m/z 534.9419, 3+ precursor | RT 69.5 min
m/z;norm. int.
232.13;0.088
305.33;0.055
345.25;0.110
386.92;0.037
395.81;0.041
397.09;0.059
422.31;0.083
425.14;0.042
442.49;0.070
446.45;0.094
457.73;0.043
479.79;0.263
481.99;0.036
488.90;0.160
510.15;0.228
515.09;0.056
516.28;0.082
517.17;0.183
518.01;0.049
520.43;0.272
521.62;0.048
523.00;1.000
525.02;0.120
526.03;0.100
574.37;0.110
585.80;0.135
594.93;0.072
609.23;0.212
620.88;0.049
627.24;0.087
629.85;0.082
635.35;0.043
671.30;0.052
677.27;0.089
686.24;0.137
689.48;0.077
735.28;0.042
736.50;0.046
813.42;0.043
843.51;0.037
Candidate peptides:
* EWVIVDATDQTLGR (99%)
Molecular formula: C70H111N19O24 | Monoisotopic mass: 1601.8049 Da | Protein's organism: Bacteroides thetaiotaomicron | Neutral mass: 1601.804 Da
Peak labels:
y2: 232.13
y3: 345.25
y7^2: 395.81
y8-H2O^2: 422.31
y4: 446.45
b8^2: 457.73
y9-H2O^2: 479.79
y9^2: 488.90
b4-H2O: 510.15
y5: 574.37
y11-H2O^2: 585.80
y11^2: 594.93
b5-H2O: 609.23
b11-H2O^2: 620.88
b5: 627.24
b11^2: 629.85
y6-H2O: 671.30
b12-H2O^2: 677.27
b12^2: 686.24
y6: 689.48
b7: 813.42
y8-H2O: 843.51

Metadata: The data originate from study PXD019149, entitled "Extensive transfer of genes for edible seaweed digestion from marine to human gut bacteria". Origin (species): Bacteroides thetaiotaomicron. Sample details: strain: 3731. Cleavage enzyme: trypsin. The mass spectrometer used was LTQ Orbitrap Classic, with CID as the fragmentation method. Fragment tolerance: 0.5 m/z.